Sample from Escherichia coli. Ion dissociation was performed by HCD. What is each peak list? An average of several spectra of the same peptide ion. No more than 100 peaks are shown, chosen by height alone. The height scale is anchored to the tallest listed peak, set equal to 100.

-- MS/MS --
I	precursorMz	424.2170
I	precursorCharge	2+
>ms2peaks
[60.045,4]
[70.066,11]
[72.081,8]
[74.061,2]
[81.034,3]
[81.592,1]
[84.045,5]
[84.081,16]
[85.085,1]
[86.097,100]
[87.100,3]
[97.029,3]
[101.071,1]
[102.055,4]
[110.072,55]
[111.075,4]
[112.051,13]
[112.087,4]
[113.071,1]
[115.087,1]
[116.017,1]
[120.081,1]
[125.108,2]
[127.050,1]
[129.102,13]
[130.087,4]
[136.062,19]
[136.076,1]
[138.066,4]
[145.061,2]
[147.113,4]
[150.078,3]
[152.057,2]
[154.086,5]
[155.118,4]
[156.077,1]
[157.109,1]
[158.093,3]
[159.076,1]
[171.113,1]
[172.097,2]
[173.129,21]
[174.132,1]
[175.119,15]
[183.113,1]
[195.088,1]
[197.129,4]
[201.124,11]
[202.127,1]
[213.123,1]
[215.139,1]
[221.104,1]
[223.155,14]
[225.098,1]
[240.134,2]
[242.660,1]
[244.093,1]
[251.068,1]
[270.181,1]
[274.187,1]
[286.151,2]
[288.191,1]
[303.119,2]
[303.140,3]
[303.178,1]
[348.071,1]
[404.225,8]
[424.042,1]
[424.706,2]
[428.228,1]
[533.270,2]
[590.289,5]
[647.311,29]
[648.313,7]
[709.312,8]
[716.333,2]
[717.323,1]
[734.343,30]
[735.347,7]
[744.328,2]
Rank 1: LSGGETQR (0.99)
Chemical formula: C33H58N12O14
Fragment ions: 60.045 (Imm-S); 74.061 (Imm-T); 84.045 (Imm-E-H2O); 86.097 (Imm-L/I); 87.100 (Imm-L/I iso1); 101.071 (Imm-Q); 102.055 (Imm-E); 112.087 (Imm-R-NH3); 127.050 (int. SG-H2O); 145.061 (int. SG); 157.109 (y1-H2O); 158.093 (y1-NH3); 173.129 (a2); 174.132 (a2 iso1); 175.119 (y1); 183.113 (b2-H2O); 201.124 (b2); 202.127 (b2 iso1); 240.134 (b3-H2O); 244.093 (int. GGE); 286.151 (y2-NH3); 303.178 (y2); 404.225 (y3); 533.270 (y4); 590.289 (y5); 647.311 (y6); 648.313 (y6 iso1); 716.333 (y7-H2O); 717.323 (y7-NH3); 734.343 (y7); 735.347 (y7 iso1)